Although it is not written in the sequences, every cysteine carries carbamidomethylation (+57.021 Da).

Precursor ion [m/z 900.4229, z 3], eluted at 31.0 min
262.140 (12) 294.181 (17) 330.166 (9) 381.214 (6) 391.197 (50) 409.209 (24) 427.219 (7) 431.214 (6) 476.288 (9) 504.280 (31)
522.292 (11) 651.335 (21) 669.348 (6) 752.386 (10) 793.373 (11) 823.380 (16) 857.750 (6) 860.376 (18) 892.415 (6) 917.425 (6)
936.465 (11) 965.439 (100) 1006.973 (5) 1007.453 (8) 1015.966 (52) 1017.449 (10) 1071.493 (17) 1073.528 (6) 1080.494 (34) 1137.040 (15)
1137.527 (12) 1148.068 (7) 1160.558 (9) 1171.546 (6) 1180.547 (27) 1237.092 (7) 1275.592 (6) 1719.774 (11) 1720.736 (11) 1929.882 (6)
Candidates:
1. EPISLETPIGEEEDSHLGDFIEDK - near certain
Molecular formula: C117H179N27O46 | Calculated mass: 2698.2498 Da | Precursor error: -1.1 ppm | Explained intensity: 70% | Cleavages seen: 14 of 23 | Measured neutral mass: 2698.247 Da
Fragment matches:
262.140 (12)[y2] 294.181 (17)[n/a] 330.166 (9)[int(SLE)] 381.214 (6)[n/a] 391.197 (50)[n/a] 409.209 (24)[b4-H2O] 427.219 (7)[b4] 431.214 (6)[int(SLET)] 476.288 (9)[n/a] 504.280 (31)[n/a]
522.292 (11)[b5-H2O] 651.335 (21)[y5] 669.348 (6)[b6] 752.386 (10)[b7-H2O] 793.373 (11)[n/a] 823.380 (16)[y7] 857.750 (6)[n/a] 860.376 (18)[y15++] 892.415 (6)[n/a] 917.425 (6)[n/a]
936.465 (11)[y8] 965.439 (100)[y17++] 1006.973 (5)[y18-H2O++] 1007.453 (8)[y18-NH3++] 1015.966 (52)[y18++] 1017.449 (10)[n/a] 1071.493 (17)[y19-H2O++] 1073.528 (6)[y9] 1080.494 (34)[y19++] 1137.040 (15)[y20++]
1137.527 (12)[n/a] 1148.068 (7)[n/a] 1160.558 (9)[y10] 1171.546 (6)[y21-H2O++] 1180.547 (27)[y21++] 1237.092 (7)[y22++] 1275.592 (6)[y11] 1719.774 (11)[n/a] 1720.736 (11)[n/a] 1929.882 (6)[y17]

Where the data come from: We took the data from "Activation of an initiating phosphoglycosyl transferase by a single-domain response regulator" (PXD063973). Sampled organism(s): Myxococcus xanthus DK 1622. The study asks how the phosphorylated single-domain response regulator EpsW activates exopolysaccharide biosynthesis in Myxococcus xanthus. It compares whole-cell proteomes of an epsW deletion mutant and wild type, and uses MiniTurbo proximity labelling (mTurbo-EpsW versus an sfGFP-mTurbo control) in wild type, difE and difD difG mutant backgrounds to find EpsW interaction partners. Recorded for this sample: strain: DK1622 background; material: cells. Protease: trypsin. MS2 spectra: HCD, acquired on Orbitrap Exploris 480.